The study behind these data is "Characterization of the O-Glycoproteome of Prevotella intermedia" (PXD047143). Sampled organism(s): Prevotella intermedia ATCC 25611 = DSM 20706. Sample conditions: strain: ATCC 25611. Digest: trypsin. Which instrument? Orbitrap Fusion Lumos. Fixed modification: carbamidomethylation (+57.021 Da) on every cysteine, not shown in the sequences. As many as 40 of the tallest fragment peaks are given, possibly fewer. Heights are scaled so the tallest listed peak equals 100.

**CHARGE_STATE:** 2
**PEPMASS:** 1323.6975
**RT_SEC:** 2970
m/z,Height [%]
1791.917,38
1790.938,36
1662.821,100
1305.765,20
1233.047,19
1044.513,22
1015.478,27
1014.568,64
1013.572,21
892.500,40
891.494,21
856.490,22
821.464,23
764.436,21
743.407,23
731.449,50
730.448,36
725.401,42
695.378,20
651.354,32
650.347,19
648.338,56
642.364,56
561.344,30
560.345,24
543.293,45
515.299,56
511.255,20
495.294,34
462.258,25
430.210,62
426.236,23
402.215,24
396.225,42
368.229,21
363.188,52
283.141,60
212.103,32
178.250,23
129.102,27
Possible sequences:
  FPNAIVTIKPINGGESFNVWVSEK (good, 90%)
Mods: none; Precursor error: -1.8 ppm; Share of listed intensity explained: 52%; Precursor neutral mass: 2645.380 Da; Order not shown by the fragments: F1-A4, P10-V19, S22-K24
Peaks accounted for:
y3	363.19
y4	462.26
y5	648.34
y15	1662.82
b4	430.21
b5	543.29
b6	642.36
b7	743.41
b8	856.49
y1-H2O	129.10
b7-H2O	725.40
a4	402.22
a5	515.30
PNA internal	283.14
PNAI internal	396.23
PNAIV internal	495.29